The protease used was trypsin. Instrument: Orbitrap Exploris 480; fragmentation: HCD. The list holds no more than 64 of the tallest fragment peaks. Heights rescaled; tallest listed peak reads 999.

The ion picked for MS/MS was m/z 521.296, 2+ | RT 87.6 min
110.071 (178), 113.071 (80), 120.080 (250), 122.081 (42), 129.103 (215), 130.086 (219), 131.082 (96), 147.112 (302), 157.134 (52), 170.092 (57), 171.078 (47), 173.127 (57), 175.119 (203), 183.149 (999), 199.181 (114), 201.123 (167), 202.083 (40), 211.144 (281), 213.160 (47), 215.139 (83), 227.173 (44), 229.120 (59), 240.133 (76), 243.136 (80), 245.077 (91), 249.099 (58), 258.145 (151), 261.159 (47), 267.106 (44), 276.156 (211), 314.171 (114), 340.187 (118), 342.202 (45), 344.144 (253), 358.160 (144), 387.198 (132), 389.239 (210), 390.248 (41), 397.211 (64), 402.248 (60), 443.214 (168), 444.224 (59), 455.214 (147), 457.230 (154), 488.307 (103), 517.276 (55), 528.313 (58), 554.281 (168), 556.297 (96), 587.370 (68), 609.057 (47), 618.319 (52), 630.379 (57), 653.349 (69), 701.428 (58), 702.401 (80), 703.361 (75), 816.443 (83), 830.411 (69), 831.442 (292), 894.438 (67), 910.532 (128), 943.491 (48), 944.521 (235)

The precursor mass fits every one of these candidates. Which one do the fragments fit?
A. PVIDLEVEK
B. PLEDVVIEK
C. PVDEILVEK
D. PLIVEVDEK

PLEDVVIEK, labeled B.

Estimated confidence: confident
Labelled peaks: 129.103 -> y1-H2O, 130.086 -> y1-NH3, 147.112 -> y1, 183.149 -> a2, 211.144 -> b2, 213.160 -> int. VI, 215.139 -> int. LE-CO, 243.136 -> int. LE, 245.077 -> int. ED, 258.145 -> y2-H2O, 276.156 -> y2, 314.171 -> int. DVV, 340.187 -> b3, 342.202 -> int. VIE, 344.144 -> int. EDV, 358.160 -> int. LED, 389.239 -> y3, 443.214 -> int. EDVV, 455.214 -> b4, 457.230 -> int. LEDV, 488.307 -> y4, 554.281 -> b5, 587.370 -> y5, 653.349 -> b6, 702.401 -> y6, 831.442 -> y7, 944.521 -> y8